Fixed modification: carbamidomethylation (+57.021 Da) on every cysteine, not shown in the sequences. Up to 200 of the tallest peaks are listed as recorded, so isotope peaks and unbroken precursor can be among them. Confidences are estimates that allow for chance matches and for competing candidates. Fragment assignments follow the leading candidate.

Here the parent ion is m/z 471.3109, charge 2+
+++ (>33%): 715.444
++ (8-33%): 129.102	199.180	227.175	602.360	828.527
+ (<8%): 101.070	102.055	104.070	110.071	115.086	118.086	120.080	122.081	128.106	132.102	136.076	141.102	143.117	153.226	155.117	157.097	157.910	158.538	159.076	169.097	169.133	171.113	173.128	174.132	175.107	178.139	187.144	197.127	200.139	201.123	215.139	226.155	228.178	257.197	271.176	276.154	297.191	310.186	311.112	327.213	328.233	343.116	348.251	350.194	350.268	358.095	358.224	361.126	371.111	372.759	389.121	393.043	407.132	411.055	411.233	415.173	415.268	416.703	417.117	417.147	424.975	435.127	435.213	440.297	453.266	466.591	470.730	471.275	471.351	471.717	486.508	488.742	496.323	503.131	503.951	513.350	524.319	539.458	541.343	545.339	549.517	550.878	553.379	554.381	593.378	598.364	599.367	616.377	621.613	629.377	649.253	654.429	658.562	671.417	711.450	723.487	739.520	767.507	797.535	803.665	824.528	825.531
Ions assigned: 118.09 y1 +V, 175.11 y2 +G, 276.15 y3 +T, 545.34 y5 +RL, 602.36 y6 +G, 715.44 y7 +L, 358.22 y7²⁺, 828.53 y8 +L, 227.18 b2 +LL, 553.38 b5 +LGR, 767.51 b7 +LT, 824.53 b8 +G, 157.10 y2-H2O, 199.18 a2, 739.52 a7, 143.12 int(LG-CO), 159.08 int(TG), 171.11 int(LG), 187.14 int(LT-CO), 197.13 int(LT-H2O), 215.14 int(LT), 327.21 int(LGR), 440.30 int(LLGR), 228.18 b2 isotope, 554.38 b5 isotope, 825.53 b8 isotope
Call: LLLGRLTGV, confident
Formula: C43H80N12O11
Calculated mass: 940.6070 Da
Precursor mass error: +0.3 ppm
Explained intensity: 74%
Bond coverage: 8 of 8
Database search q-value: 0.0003
Observed mass: 940.607 Da
Stretches of unproven order: none

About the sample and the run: Experimental condition: organism: Homo sapiens infected with Mycobacterium bovis BCG; strain: THP-1; material: macrophage-like cells (PMA-differentiated); treatment: infection with BCG-GFP; extract: HLA class I-bound peptides (W6/32 immunoprecipitation); fraction: pooled odd HPLC fractions. The analysis was done without digesting the sample with a protease. For these measurements the instrument was Orbitrap Fusion Lumos.